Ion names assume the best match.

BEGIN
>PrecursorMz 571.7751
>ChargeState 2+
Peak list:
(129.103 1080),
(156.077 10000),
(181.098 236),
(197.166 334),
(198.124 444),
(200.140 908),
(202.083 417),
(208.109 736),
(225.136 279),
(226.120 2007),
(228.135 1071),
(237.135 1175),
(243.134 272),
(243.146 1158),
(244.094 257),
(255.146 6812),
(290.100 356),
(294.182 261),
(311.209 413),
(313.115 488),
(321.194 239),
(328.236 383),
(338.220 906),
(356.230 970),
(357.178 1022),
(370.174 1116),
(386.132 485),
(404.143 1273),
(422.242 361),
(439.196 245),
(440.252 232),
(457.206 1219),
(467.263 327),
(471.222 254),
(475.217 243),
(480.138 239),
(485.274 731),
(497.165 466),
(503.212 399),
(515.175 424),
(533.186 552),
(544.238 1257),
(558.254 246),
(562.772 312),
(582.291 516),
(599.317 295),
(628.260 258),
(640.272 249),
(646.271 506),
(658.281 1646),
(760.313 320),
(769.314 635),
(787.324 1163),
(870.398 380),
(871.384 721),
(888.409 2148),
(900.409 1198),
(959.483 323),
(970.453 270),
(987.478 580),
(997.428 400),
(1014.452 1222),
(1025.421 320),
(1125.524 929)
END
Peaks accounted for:
mz,ion
156.08,y1
200.14,int. NL-28
202.08,int. NS
225.14,b2-18
226.12,b2-17
228.14,int. NL
237.14,y2-18
243.13,int. LE
243.15,b2
244.09,int. EN
255.15,y2
290.10,int. SSD
328.24,a3
338.22,b3-18
356.23,b3
357.18,int. NLE
370.17,y3
404.14,int. NSSD
439.20,y4-18
457.21,y4
467.26,b4-18
471.22,int. NLEN
485.27,b4
544.24,y5
562.77,precursor-18^2+
582.29,b5-17
599.32,b5
640.27,y6-18
658.28,y6
769.31,y7-18
787.32,y7
870.40,b8-18
871.38,b8-17
888.41,b8
900.41,y8
959.48,a9
970.45,b9-17
987.48,b9
997.43,y9-17
1014.45,y9
Leading candidate: KNLENSSDVH (confidence 99%)
Modified residues: none; Precursor error: -0.6 ppm; Matched intensity: 82%; Backbone bonds with an ion: 9 of 9; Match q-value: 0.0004; Source protein: Synaptonemal complex protein 4 (syp-4, Q9N5K3); Protein's organism: Caenorhabditis elegans; Precursor neutral mass: 1141.536 Da; Specificity: one end was not made by the enzyme; Order not shown by the fragments: none

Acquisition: The biological source of the sample is Caenorhabditis elegans. Experimental condition: strain: syp-4::ha(ie29); gfp::cosa-1(meIs8); genotype: HA-tagged SYP-4, GFP-tagged COSA-1; material: meiotic nuclei from germline; time: young adult (48 hours after L1); medium: peptone-enriched nematode growth medium with E. coli OP50; treatment: bait: anti-HA antibody (SYP-4::HA); extract: anti-HA immunoprecipitation, in-gel digestion. Enzymatic digestion was performed using chymotrypsin.